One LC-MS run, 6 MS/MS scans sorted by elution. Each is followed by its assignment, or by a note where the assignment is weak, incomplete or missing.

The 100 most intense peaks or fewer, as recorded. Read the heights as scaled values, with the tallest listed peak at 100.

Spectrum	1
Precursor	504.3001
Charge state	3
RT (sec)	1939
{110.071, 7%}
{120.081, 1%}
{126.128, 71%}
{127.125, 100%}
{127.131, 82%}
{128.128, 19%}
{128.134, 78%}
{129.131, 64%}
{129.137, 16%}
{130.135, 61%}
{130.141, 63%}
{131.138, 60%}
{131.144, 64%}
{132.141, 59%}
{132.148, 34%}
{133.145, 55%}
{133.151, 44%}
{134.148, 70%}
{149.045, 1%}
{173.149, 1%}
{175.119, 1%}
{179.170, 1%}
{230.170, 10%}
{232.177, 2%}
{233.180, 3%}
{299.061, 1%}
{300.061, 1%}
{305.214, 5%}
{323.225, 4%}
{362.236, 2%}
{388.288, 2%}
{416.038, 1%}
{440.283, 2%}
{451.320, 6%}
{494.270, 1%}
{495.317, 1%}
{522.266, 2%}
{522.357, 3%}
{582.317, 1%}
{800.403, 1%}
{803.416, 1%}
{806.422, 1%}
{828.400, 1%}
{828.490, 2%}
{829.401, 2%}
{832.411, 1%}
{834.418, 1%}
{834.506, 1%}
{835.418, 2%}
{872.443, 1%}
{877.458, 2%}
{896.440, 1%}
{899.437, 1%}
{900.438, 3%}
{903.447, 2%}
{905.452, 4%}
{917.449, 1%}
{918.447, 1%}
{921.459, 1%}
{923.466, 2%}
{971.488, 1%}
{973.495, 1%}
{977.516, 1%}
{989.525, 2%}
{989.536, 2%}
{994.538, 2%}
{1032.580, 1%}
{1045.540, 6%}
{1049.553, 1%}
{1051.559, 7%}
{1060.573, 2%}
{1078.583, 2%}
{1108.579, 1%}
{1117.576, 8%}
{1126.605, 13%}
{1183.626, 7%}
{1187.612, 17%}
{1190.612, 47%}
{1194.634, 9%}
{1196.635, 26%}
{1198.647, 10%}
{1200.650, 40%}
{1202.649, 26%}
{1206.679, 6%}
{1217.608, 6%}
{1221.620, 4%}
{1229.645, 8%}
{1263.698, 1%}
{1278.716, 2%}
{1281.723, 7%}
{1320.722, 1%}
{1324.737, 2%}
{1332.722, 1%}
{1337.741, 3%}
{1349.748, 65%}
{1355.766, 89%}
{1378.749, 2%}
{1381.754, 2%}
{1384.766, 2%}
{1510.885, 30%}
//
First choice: none found

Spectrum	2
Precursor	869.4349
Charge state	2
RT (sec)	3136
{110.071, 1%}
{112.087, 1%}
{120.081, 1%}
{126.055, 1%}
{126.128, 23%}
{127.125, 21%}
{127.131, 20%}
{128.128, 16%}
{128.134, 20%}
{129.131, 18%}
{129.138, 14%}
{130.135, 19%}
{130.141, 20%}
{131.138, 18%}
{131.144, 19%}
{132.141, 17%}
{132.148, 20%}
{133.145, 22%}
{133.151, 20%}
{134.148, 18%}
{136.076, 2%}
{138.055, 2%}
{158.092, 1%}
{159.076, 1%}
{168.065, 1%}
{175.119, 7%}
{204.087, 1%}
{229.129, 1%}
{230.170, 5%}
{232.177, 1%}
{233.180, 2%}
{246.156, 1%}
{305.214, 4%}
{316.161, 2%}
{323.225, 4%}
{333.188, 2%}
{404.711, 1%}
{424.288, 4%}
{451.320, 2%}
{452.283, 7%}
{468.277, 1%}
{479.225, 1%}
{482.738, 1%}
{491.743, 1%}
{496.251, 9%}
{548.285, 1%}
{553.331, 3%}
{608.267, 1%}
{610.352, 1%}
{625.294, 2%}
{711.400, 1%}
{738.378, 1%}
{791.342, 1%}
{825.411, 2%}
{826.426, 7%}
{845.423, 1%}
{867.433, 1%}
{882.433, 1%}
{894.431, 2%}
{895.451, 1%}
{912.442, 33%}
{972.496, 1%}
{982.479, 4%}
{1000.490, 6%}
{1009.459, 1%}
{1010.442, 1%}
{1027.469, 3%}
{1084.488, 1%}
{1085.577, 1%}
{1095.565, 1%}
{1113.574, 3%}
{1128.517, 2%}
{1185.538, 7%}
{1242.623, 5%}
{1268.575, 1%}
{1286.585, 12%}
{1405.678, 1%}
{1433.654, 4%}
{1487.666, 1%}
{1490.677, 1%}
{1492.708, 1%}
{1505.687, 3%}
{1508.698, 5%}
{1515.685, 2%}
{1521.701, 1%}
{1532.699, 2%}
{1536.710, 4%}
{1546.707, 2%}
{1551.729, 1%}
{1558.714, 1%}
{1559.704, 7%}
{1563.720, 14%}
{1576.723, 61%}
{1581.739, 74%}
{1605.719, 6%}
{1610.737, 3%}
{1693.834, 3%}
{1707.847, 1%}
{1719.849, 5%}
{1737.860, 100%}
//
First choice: [TMTpro]-FTGTDSSIEYSAR (secure)
Cleavages seen: 12 of 12
Peak assignments: 112.09: imm(R-NH3) | 120.08: imm(F) | 126.13: reporter ion | 127.13: reporter ion | 127.13: reporter ion | 128.13: reporter ion | 128.13: reporter ion | 129.13: reporter ion | 129.14: reporter ion | 130.14: reporter ion | 130.14: reporter ion | 131.14: reporter ion | 131.14: reporter ion | 132.14: reporter ion | 132.15: reporter ion | 133.15: reporter ion | 133.15: reporter ion | 134.15: reporter ion | 136.08: imm(Y) | 158.09: y1-NH3 | 175.12: y1 | 229.13: y2-NH3 | 246.16: y2 | 305.21: cleaved tag | 316.16: y3-NH3 | 333.19: y3 | 424.29: a1 | 452.28: b1 | 479.23: y4-NH3 | 496.25: y4 | 553.33: b2 | 608.27: y5-NH3 | 610.35: b3 | 625.29: y5 | 711.40: b4 | 738.38: y6 | 825.41: y7 | 826.43: b5 | 894.43: y8-H2O | 895.45: b6-H2O | 912.44: y8 | 972.50: a7 | 982.48: b7-H2O | 1000.49: b7 | 1009.46: y9-H2O | 1010.44: y9-NH3 | 1027.47: y9 | 1085.58: a8 | 1095.57: b8-H2O | 1113.57: b8 | 1128.52: y10 | 1185.54: y11 | 1242.62: b9 | 1268.58: y12-H2O | 1286.59: y12 | 1405.68: b10 | 1492.71: b11 | 1737.86: precursor

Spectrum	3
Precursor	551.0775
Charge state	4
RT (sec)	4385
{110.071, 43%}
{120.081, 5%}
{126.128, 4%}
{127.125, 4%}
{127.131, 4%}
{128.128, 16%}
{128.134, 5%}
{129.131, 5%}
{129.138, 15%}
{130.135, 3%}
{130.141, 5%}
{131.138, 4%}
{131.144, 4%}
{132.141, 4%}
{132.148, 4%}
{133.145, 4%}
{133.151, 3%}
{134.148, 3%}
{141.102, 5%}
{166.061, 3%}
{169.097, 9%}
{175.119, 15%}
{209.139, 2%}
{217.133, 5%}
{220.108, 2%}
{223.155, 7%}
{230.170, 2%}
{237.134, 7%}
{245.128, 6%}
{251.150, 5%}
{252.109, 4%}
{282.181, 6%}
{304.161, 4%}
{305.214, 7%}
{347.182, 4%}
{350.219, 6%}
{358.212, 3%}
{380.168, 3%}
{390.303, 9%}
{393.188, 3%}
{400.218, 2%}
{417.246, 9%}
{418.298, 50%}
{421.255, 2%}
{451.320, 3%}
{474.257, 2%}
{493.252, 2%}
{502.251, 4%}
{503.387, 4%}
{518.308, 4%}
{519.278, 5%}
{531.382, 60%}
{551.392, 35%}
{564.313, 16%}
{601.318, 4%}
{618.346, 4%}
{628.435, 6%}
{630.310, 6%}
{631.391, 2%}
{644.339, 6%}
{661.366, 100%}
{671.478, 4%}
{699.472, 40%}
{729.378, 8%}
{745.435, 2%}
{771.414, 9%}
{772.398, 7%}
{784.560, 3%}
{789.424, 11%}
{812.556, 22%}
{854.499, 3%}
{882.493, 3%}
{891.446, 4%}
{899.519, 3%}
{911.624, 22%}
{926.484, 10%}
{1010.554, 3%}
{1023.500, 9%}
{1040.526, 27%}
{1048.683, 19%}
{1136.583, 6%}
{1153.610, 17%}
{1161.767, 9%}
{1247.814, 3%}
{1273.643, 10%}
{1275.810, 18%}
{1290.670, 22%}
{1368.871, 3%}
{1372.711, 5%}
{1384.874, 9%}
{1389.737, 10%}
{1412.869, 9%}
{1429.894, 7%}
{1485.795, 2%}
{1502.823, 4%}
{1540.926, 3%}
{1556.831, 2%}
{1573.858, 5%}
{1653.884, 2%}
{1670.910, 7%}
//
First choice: [TMTpro]-LLPAIVHINHQPFLER (secure)
Cleavages seen: 15 of 15
Termini: one end was not made by the enzyme
Peak assignments: 110.07: imm(H) | 120.08: imm(F) | 126.13: reporter ion | 127.13: reporter ion | 127.13: reporter ion | 128.13: reporter ion | 128.13: reporter ion | 129.13: reporter ion | 129.14: reporter ion | 130.14: reporter ion | 130.14: reporter ion | 131.14: reporter ion | 131.14: reporter ion | 132.14: reporter ion | 132.15: reporter ion | 133.15: reporter ion | 133.15: reporter ion | 134.15: reporter ion | 141.10: int. PA-CO | 169.10: int. PA | 175.12: y1 | 209.14: int. VH-CO | 217.13: int. PF-CO | 223.16: int. HI-CO | 237.13: int. VH | 245.13: int. PF | 251.15: int. HI | 252.11: int. NH | 282.18: int. LPA | 304.16: y2 | 305.21: cleaved tag | 350.22: int. IVH | 358.21: int. PFL | 380.17: int. NHQ | 390.30: a1 | 400.22: y3-NH3 | 417.25: y3 | 418.30: b1 | 421.26: int. AIVH | 493.25: int. INHQ | 502.25: int. HINH | 503.39: a2 | 518.31: int. PAIVH | 531.38: b2 | 564.31: y4 | 628.44: b3 | 631.39: int. PAIVHI | 644.34: y5-NH3 | 661.37: y5 | 671.48: a4 | 699.47: b4 | 771.41: y6-H2O | 772.40: y6-NH3 | 784.56: a5 | 789.42: y6 | 812.56: b5 | 911.62: b6 | 926.48: y7 | 1023.50: y8-NH3 | 1040.53: y8 | 1048.68: b7 | 1136.58: y9-NH3 | 1153.61: y9 | 1161.77: b8 | 1247.81: a9 | 1273.64: y10-NH3 | 1275.81: b9 | 1290.67: y10 | 1372.71: y11-NH3 | 1384.87: a10 | 1389.74: y11 | 1412.87: b10 | 1485.80: y12-NH3 | 1502.82: y12 | 1540.93: b11 | 1556.83: y13-NH3 | 1573.86: y13 | 1653.88: y14-NH3 | 1670.91: y14

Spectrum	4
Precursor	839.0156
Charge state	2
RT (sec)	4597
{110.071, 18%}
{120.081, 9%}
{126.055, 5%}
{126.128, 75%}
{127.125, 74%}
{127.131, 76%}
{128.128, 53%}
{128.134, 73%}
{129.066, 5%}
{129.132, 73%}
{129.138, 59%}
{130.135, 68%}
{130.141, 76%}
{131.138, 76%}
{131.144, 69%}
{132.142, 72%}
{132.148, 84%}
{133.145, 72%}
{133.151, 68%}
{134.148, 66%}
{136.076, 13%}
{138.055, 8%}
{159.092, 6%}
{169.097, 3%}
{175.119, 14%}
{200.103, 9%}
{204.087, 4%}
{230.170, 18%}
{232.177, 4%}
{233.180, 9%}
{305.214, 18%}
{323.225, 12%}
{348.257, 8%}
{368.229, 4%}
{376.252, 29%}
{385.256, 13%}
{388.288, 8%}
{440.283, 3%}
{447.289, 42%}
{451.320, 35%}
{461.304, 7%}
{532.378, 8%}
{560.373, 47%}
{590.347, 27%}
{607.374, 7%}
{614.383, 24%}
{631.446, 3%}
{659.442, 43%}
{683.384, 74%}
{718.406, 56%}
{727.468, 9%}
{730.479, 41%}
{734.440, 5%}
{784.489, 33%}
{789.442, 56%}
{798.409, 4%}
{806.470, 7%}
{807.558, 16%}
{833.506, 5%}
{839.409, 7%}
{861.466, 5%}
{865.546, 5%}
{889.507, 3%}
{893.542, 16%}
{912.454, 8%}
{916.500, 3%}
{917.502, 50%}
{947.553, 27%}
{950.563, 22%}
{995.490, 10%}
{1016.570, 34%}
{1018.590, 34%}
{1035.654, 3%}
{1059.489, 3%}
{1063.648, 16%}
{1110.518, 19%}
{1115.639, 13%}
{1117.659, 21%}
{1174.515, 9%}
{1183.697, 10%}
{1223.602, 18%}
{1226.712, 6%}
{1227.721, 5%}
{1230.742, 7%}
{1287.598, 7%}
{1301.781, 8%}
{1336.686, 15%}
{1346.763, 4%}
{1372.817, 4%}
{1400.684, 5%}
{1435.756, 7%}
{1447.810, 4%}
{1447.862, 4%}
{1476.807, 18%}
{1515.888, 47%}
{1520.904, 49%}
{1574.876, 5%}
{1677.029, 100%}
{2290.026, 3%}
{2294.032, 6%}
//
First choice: [TMTpro]-AAIVAYGLYK[TMTpro] (secure)
Cleavages seen: 9 of 9
Termini: one end was not made by the enzyme
Peak assignments: 126.13: reporter ion | 127.13: reporter ion | 127.13: reporter ion | 128.13: reporter ion | 128.13: reporter ion | 129.13: reporter ion | 129.14: reporter ion | 130.14: reporter ion | 130.14: reporter ion | 131.14: reporter ion | 131.14: reporter ion | 132.14: reporter ion | 132.15: reporter ion | 133.15: reporter ion | 133.15: reporter ion | 134.15: reporter ion | 136.08: imm(Y) | 305.21: cleaved tag | 348.26: a1 | 376.25: b1 | 447.29: b2 | 451.32: y1 | 532.38: a3 | 560.37: b3 | 614.38: y2 | 631.45: a4 | 659.44: b4 | 727.47: y3 | 730.48: b5 | 784.49: y4 | 865.55: a6 | 893.54: b6 | 947.55: y5 | 950.56: b7 | 1018.59: y6 | 1035.65: a8 | 1063.65: b8 | 1117.66: y7 | 1226.71: b9 | 1227.72: b9 isotope | 1230.74: y8 | 1301.78: y9 | 1677.03: precursor

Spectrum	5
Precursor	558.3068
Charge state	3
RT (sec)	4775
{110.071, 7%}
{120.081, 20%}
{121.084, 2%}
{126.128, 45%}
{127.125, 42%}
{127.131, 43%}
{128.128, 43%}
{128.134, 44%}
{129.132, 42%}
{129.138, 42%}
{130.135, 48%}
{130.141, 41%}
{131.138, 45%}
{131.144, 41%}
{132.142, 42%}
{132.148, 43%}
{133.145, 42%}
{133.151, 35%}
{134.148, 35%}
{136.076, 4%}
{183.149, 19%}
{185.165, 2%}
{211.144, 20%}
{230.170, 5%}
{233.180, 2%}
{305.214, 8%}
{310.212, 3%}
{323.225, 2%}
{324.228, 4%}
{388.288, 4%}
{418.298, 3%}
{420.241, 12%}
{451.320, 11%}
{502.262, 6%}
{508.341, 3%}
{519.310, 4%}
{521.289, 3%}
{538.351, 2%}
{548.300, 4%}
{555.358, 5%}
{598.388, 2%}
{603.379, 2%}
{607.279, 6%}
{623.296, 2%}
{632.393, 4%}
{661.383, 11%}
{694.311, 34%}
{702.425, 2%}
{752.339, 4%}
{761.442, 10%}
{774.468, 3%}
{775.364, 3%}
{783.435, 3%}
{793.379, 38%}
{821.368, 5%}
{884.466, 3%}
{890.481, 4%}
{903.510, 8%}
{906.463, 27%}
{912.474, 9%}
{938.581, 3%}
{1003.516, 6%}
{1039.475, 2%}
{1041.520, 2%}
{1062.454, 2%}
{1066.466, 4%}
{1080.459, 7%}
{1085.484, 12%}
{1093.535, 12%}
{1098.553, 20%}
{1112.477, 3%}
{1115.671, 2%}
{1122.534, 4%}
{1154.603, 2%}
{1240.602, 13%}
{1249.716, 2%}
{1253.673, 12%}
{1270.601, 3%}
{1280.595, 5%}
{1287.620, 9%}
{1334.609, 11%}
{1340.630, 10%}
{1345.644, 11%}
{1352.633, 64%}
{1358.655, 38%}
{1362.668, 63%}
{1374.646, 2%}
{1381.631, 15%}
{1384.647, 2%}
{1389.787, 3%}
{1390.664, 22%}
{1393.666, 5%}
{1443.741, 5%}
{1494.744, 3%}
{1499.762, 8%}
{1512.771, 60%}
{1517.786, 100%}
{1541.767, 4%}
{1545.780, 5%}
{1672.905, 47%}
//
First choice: no reliable match

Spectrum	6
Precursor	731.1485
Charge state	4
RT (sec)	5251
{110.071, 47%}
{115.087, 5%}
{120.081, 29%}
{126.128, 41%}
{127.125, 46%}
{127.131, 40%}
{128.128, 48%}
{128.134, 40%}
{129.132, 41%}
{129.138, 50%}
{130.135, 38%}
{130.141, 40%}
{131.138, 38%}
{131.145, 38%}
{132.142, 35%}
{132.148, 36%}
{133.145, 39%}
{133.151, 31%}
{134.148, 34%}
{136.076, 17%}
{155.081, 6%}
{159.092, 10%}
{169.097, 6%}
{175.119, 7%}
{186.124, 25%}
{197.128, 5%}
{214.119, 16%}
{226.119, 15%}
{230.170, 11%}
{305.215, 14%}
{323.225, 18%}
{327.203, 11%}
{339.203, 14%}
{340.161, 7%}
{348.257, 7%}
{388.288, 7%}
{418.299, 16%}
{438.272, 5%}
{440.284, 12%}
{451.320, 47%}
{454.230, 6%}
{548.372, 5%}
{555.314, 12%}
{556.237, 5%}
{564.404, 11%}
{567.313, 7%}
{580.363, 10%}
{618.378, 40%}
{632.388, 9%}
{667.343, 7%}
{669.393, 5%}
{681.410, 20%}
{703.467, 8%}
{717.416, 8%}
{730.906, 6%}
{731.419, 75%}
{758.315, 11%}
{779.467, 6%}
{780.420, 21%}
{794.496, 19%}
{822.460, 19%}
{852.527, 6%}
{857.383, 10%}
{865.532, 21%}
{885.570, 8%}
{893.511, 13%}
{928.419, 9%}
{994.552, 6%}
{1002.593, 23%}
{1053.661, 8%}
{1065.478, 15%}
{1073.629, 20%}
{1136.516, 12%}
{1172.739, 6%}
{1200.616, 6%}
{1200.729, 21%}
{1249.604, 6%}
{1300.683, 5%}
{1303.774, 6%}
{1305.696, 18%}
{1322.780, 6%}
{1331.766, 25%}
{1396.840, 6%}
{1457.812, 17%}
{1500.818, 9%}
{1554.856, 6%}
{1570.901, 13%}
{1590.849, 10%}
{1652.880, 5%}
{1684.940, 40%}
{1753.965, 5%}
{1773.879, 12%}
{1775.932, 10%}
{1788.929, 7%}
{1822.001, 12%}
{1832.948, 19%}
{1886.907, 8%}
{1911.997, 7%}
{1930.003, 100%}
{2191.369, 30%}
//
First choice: NVLLDPQLVPGGGASEMAVAHALTEK[TMTpro] (secure)
Cleavages seen: 17 of 25
Peak assignments: 110.07: imm(H) | 126.13: reporter ion | 127.13: reporter ion | 127.13: reporter ion | 128.13: reporter ion | 128.13: reporter ion | 129.13: reporter ion | 129.14: reporter ion | 130.14: reporter ion | 130.14: reporter ion | 131.14: reporter ion | 131.15: reporter ion | 132.14: reporter ion | 132.15: reporter ion | 133.15: reporter ion | 133.15: reporter ion | 134.15: reporter ion | 186.12: a2 | 214.12: b2 | 305.22: cleaved tag | 327.20: b3 | 339.20: int. PQL | 340.16: int. PGGGA | 438.27: int. PQLV | 440.28: b4 | 451.32: y1 | 454.23: int. LDPQ | 555.31: b5 | 580.36: y2 | 681.41: y3 | 780.42: b7 | 794.50: y4 | 865.53: y5 | 893.51: b8 | 1002.59: y6 | 1073.63: y7 | 1590.85: y12 | 1775.93: y15 | 1832.95: y16 | 1912.00: y17-H2O | 1930.00: y17

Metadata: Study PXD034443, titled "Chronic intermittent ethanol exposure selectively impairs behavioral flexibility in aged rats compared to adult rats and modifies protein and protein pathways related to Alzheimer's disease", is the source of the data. Species sampled: Rattus norvegicus. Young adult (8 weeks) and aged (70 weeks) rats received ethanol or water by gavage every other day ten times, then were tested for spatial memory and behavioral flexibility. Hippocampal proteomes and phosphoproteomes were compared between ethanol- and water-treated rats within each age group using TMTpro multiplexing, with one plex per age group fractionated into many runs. The sample: material: hippocampus; time: young adult (8 weeks old at start); tmt mix: ethanol gavage and water gavage rats; fraction: 21. The protein sample was treated with trypsin for digestion. Run on Q Exactive HF.